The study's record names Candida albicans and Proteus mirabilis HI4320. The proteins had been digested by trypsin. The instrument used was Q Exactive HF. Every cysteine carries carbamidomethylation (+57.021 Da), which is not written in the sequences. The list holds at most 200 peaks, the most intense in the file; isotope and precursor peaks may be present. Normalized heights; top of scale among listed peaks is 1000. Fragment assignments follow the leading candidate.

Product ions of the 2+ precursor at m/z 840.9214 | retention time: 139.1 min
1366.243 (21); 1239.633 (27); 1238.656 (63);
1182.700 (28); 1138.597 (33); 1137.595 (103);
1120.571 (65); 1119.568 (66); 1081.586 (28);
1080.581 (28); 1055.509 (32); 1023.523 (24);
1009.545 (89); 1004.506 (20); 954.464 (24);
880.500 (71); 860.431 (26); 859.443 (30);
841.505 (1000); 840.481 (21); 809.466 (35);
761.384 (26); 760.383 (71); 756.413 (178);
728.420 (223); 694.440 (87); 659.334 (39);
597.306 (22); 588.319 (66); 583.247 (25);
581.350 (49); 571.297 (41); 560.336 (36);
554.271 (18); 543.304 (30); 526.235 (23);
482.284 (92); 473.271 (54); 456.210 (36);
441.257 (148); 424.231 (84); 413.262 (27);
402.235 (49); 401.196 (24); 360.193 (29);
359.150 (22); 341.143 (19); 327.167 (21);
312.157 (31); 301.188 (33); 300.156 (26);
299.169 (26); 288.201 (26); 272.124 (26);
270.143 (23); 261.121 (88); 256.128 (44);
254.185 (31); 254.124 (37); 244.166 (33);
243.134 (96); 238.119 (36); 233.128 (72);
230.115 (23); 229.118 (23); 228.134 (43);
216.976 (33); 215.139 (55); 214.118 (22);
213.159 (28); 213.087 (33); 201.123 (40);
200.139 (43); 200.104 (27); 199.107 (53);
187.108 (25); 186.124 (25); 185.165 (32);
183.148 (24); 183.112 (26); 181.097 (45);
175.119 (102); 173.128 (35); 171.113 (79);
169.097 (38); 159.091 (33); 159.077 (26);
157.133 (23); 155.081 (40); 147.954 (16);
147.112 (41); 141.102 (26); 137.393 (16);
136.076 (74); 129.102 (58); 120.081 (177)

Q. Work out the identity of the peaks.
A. {"175.119": "y1 +R", "288.201": "y2 +L", "482.284": "y4 +GH", "581.350": "y5 +V", "694.440": "y6 +L", "809.466": "y7 +D", "880.500": "y8 +A", "1009.545": "y9 +E", "1080.581": "y10 +A", "1137.595": "y11 +G", "1238.656": "y12 +T", "526.235": "b5-H2O", "583.247": "b6-H2O", "230.115": "internal TGA", "238.119": "internal PTG-H2O", "256.128": "internal PTG", "272.124": "internal AEA", "300.156": "internal ADL", "327.167": "internal PTGA", "456.210": "internal PTGAE", "120.081": "immonium F", "1081.586": "y10 iso1", "1138.597": "y11 iso1"}

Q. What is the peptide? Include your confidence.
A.
1) [Gln->pyro-Glu]-QSFPTGAEADLVGHLR, probability 98%
Probably co-isolated: IELSSAQQTDVNLPYVTADATGPK (3+, m/z 840.09): y1 147.112, b2 243.134, y2 244.166, y3 301.188, y4 402.235, y5 473.271, y7 659.334, y8 760.383, y11 1119.568